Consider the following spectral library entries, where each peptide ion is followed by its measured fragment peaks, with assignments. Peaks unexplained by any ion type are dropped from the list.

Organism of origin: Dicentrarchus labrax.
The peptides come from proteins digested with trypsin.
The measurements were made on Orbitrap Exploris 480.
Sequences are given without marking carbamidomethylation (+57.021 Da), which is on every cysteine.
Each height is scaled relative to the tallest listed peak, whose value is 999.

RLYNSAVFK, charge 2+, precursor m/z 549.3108
804.436:999 "b7"
120.081:724 "F immonium"
776.441:720 "a7"
294.181:693 "y2"
147.113:689 "y1"
705.367:679 "b6"
129.102:602 "y1-H2O"
130.086:364 "y1-NH3"
951.505:315 "b8"
923.510:293 "a8"
634.330:169 "b5"
677.371:149 "a6"
276.171:107 "y2-H2O"
616.322:91 "b5-H2O"
308.662:88 "b5-H2O++"
143.118:82 "AV-CO internal"
787.409:67 "b7-NH3"
344.185:67 "b6-H2O++"
393.247:54 "y3"
547.297:49 "b4"
353.186:46 "b6++"
688.337:45 "b6-NH3"
317.667:43 "b5++"
171.113:43 "AV internal"
136.075:42 "Y immonium"
540.303:28 "precursor-H2O++"
934.481:22 "b8-NH3"
277.152:21 "y2-NH3"
828.425:20 "y7"
402.722:18 "b7++"
270.191:18 "b2"
253.166:17 "b2-NH3"
Conf.: high